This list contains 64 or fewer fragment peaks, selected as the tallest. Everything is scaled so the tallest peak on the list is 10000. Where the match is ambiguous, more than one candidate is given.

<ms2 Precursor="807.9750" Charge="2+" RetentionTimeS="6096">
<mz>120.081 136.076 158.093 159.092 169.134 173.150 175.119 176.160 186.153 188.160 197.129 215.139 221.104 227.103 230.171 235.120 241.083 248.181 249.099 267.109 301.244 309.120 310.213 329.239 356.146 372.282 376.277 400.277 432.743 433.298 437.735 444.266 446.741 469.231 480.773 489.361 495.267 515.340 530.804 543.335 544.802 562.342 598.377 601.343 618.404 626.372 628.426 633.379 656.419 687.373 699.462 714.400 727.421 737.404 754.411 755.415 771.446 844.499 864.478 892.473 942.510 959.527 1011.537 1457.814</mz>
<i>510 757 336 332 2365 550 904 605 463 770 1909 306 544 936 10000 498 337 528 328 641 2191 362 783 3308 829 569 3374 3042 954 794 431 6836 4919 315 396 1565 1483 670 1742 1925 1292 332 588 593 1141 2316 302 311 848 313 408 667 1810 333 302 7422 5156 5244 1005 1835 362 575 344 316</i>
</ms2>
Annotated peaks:
y1 +K(tmt): 376.28
y2 +L: 489.36
y3 +E: 618.40
y5 +PE: 844.50
y6 +D: 959.53
b1 +(tmt)-V: 329.24
b2 +D: 444.27
b3 +V: 543.34
b4 +L: 656.42
b5 +D: 771.45
a1: 301.24
a3: 515.34
a4: 628.43
int PEE: 356.15
int PEEL: 469.23
cleaved tag: 230.17
Call: (tmt)-VDVLDPEELK(tmt)
Confidence: firm
Competing matches: n/a
Chemical formula: C67[13C]8H125N13[15N]2O23; Error: +4.5 ppm; Matched intensity: 47%; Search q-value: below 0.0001; Neutral mass: 1613.935 Da; Stretches of unproven order: P6-E7

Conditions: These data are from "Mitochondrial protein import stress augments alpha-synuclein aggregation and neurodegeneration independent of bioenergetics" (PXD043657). The sample comes from Mus musculus. Conditions of this sample: material: spinal cord, Triton X-100 insoluble fraction; extract: 0.5% Triton X-100 insoluble fraction. Cleavage enzyme: trypsin. Instrument = Orbitrap Fusion Lumos.